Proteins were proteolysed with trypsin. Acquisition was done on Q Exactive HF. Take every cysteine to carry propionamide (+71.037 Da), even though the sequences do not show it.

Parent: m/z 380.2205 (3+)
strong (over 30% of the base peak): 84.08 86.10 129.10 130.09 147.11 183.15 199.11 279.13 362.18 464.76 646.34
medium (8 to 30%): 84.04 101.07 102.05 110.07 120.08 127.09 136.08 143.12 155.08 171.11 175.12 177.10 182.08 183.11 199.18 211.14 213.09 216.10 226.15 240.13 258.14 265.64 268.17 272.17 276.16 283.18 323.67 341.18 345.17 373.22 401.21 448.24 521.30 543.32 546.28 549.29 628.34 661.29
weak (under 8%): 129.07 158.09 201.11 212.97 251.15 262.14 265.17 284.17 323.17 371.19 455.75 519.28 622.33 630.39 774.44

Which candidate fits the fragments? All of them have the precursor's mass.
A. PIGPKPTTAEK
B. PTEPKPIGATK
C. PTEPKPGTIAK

Answer: A

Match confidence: secure
Assigned peaks: 84.04 [Imm-E-H2O], 84.08 [Imm-K-NH3], 86.10 [Imm-L/I], 102.05 [Imm-E], 129.10 [y1-H2O], 130.09 [y1-NH3], 147.11 [y1], 183.15 [a2], 211.14 [b2], 258.14 [y2-H2O], 268.17 [b3], 276.16 [y2], 283.18 [int(GPK)], 323.67 [y6^2], 371.19 [int(PTTA)], 448.24 [y4], 455.75 [y9-H2O^2], 464.76 [y9^2], 521.30 [y10^2], 549.29 [y5], 646.34 [y6], 774.44 [y7]